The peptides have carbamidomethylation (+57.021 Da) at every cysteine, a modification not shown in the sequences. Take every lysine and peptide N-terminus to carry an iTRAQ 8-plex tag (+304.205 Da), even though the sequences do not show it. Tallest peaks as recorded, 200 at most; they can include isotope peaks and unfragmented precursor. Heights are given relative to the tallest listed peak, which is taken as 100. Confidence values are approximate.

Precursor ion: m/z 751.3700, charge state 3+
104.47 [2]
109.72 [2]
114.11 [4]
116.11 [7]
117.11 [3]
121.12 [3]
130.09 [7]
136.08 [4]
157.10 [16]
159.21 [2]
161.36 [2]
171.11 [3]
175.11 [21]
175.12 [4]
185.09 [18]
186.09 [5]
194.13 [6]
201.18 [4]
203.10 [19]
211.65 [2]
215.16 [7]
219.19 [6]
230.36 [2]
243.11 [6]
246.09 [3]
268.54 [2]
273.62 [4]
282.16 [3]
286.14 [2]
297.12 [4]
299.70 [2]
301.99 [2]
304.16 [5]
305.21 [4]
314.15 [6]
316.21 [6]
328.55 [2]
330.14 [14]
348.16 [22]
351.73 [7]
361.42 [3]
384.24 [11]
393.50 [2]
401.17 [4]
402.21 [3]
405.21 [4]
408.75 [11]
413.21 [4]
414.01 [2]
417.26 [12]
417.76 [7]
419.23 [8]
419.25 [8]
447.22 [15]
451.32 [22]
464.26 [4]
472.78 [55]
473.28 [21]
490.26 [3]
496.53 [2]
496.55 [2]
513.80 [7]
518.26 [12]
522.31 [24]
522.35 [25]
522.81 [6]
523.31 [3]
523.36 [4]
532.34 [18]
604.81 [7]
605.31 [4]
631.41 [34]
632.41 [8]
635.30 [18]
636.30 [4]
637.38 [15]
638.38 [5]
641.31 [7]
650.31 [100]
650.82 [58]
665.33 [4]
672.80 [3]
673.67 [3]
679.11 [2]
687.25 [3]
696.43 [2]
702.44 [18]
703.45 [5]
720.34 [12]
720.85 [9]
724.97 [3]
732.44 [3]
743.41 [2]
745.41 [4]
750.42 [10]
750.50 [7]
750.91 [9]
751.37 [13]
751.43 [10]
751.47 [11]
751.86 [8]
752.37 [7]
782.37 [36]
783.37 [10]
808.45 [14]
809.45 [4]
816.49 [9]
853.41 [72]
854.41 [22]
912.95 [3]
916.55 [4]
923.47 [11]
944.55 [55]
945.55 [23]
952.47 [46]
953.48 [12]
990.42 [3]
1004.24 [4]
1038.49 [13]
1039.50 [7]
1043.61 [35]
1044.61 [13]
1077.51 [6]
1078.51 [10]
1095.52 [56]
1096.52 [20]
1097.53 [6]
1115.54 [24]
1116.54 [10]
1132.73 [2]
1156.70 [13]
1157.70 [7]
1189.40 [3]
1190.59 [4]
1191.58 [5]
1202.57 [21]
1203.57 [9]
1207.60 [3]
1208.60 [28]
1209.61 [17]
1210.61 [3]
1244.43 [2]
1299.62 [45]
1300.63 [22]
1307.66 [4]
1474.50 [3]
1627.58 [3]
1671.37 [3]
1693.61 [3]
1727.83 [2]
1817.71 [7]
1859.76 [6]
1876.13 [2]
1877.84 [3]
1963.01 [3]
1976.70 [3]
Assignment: unknown

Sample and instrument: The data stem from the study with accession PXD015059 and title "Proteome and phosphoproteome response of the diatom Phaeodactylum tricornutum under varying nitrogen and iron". The material is from Phaeodactylum tricornutum. Spectrometer: LTQ Orbitrap Velos. Fragment m/z values are accurate only to about 0.5.